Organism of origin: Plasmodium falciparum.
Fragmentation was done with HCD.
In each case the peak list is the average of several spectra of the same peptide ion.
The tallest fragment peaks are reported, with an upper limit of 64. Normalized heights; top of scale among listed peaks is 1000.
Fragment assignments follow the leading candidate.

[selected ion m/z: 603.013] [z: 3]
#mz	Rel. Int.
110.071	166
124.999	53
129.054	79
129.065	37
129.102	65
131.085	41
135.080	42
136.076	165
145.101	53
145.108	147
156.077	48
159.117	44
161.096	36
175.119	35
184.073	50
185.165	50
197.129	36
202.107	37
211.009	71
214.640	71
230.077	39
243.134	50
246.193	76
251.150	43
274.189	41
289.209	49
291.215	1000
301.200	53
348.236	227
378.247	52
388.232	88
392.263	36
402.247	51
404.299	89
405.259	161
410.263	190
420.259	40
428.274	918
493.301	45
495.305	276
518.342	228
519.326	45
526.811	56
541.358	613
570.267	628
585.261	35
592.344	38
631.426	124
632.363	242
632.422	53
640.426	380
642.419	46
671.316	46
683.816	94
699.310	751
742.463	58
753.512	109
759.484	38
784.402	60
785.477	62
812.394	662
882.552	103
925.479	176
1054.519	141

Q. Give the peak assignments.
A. 291.215 (y1 +K[iTRAQ4plex]) | 428.274 (y2 +H) | 214.640 (y2++) | 541.358 (y3 +L) | 640.426 (y4 +V) | 753.512 (y5 +I) | 882.552 (y6 +E) | 570.267 (b3 +[iTRAQ4plex]-YFD) | 699.310 (b4 +E) | 812.394 (b5 +I) | 925.479 (b6 +I) | 1054.519 (b7 +E) | 274.189 (y1-NH3) | 410.263 (y2-H2O) | 671.316 (a4) | 784.402 (a5) | 243.134 (internal-EI) | 251.150 (internal-LH) | 110.071 (imm. H) | 136.076 (imm. Y) | 145.108 (intact tag)

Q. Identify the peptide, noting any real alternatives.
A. [iTRAQ4plex]-YFDEIIEIVLHK[iTRAQ4plex]
How sure: very high, 99%

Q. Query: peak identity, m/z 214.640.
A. mz=214.640; ion=y2++; description=the last 2 residues (HK), charge 2+

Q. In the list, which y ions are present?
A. y1, y2, y3, y4, y5 and y6.

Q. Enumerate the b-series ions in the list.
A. b3, b4, b5, b6 and b7.